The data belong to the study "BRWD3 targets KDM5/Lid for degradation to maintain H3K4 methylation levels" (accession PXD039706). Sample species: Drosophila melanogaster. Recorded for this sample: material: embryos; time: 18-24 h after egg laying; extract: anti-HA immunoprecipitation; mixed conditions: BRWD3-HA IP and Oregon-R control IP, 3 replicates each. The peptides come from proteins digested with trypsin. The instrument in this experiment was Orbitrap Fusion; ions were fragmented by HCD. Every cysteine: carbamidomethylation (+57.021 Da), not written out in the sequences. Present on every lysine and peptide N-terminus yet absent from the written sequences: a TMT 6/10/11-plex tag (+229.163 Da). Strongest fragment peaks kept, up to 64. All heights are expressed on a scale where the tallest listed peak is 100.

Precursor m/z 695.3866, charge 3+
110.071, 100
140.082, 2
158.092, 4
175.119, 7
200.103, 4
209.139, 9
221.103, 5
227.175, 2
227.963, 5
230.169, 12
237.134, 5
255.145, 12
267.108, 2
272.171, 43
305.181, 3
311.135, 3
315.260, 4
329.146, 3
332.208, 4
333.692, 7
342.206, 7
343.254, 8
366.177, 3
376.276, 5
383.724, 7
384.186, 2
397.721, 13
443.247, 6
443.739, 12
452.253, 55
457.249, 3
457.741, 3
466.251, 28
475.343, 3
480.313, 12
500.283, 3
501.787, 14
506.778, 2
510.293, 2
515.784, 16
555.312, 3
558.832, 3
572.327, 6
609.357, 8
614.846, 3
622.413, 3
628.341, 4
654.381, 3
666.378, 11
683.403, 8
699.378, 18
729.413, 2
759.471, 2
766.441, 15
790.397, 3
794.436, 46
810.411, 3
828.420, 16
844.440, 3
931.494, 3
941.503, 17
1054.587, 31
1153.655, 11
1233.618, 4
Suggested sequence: LHEGQHVLLEAQVEPR 0.99
Elemental formula: C89[13C]4H151N26[15N]O27
Monoisotopic mass: 2083.1377 Da
Precursor error: +0.1 ppm
Explained intensity: 75%
Bonds covered: 14 of 15
Taxon: Drosophila melanogaster
Precursor neutral mass: 2083.138 Da
Order taken from the database: V13-E14
Identified fragments: 175.12 y1+ +R | 272.17 y2+ +P | 500.28 y4+ +VE | 628.34 y5+ +Q | 699.38 y6+ +A | 828.42 y7+ +E | 941.50 y8+ +L | 1054.59 y9+ +L | 1153.66 y10+ +V | 343.25 b1+ +L | 480.31 b2+ +H | 609.36 b3+ +E | 305.18 b3++ | 666.38 b4+ +G | 333.69 b4++ | 794.44 b5+ +Q | 397.72 b5++ | 931.49 b6+ +H | 466.25 b6++ | 515.78 b7++ +V | 572.33 b8++ +L | 158.09 y1-NH3+ | 255.15 y2-NH3+ | 384.19 y3-NH3+ | 810.41 y7-H2O+ | 457.25 b6-H2O++ | 457.74 b6-NH3++ | 506.78 b7-H2O++ | 315.26 a1+ | 766.44 a5+ | 200.10 internal AQ | 209.14 internal HV-CO | 227.18 internal LL | 237.13 internal HV | 267.11 internal HE | 311.14 internal EAQ-H2O | 329.15 internal EAQ | 110.07 immonium H | 230.17 tag ion